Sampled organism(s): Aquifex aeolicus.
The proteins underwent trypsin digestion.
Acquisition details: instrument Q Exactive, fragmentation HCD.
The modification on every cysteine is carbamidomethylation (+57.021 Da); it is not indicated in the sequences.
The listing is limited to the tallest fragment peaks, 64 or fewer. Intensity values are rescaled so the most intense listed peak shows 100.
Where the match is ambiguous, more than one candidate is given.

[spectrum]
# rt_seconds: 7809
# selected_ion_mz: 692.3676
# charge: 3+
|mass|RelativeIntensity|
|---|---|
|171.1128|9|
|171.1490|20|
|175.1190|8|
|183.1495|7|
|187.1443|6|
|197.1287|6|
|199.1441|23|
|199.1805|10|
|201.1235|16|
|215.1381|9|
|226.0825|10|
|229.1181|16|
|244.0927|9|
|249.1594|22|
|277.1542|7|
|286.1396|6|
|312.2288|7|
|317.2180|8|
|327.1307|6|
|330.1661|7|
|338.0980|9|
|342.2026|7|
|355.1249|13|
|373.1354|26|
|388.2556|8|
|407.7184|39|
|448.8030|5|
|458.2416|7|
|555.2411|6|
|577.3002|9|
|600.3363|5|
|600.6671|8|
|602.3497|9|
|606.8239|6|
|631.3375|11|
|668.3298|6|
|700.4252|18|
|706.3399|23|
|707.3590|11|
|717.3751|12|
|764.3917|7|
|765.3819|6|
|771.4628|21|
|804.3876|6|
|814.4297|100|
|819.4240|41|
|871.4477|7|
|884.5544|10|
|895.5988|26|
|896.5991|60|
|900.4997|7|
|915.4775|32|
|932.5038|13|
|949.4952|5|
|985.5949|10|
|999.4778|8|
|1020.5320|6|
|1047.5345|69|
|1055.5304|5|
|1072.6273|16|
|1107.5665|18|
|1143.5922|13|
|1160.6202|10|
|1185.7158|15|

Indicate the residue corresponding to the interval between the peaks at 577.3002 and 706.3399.
Peak-to-peak difference 129.0397; matches glutamate (E), residue mass 129.0426.

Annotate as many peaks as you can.
814.43: y8
1047.53: b9
819.42: b7
407.72: y8²⁺
915.48: y9
706.34: b6
201.12: internal EV-CO
229.12: internal EV
932.50: b8
1143.59: y11
717.38: y7
631.34: b11²⁺
1160.62: b10
577.30: b5
602.35: y6
171.11: internal VA
215.14: internal IT
388.26: y4
317.22: y3
342.20: internal VEL
458.24: y9²⁺
330.17: internal DIT
197.13: internal IT-H2O
187.14: internal IT-CO
555.24: internal PDDVAG
286.14: internal DVA

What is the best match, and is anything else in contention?
KGYEVELIDITPDDVAGIK
P(correct): 0.99
Alternatives: nothing close
Likely interfering peptide: VVLSTIAPTELLK [z=2] - b2 199.14, b3 312.23, y6 700.43, y7 771.46, y9 985.59, y10 1072.63, y11 1185.72